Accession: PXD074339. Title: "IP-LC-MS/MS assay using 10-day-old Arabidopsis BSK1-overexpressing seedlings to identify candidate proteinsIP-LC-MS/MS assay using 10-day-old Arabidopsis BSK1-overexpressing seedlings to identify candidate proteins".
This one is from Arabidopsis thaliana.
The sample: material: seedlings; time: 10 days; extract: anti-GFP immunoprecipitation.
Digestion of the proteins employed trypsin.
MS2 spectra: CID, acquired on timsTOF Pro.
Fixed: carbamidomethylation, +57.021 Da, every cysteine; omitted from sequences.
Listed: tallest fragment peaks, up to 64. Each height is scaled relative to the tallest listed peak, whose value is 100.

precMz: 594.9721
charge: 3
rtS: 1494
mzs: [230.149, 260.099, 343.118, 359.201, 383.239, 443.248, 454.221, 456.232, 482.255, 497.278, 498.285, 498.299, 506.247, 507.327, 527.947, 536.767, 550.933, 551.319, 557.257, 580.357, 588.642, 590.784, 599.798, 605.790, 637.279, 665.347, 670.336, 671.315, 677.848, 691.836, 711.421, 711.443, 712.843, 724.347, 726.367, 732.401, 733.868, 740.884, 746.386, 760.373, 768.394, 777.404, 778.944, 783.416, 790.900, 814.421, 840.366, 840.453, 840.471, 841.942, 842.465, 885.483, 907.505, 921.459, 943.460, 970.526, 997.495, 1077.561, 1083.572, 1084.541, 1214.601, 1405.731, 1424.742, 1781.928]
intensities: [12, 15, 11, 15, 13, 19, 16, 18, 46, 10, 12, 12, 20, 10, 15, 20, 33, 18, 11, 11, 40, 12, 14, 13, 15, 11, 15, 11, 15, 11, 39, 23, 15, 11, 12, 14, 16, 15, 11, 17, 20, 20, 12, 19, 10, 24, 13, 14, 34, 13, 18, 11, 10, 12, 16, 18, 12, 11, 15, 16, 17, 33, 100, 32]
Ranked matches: {"TKEPLMNEETINHVK": 0.99}
Mods: none
Elemental formula: C76H127N21O26S
Calculated mass: 1781.8982 Da
Intensity explained: 28%
Bonds covered: 8 of 14
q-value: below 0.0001
Observed mass: 1781.894 Da
Order taken from the database: T1-K2, P4-L5, M6-N7, T10-I11, H13-K15
Fragment assignments: [(230.149, "b2"), (383.239, "y3"), (456.232, "PLMN internal"), (497.278, "y4"), (551.319, "b5-H2O"), (691.836, "b12-H2O^2+"), (711.421, "y6"), (760.373, "b13-H2O^2+"), (768.394, "y13-H2O^2+"), (814.421, "b7"), (840.453, "y7"), (943.460, "b8"), (1214.601, "y10"), (1424.742, "y12")]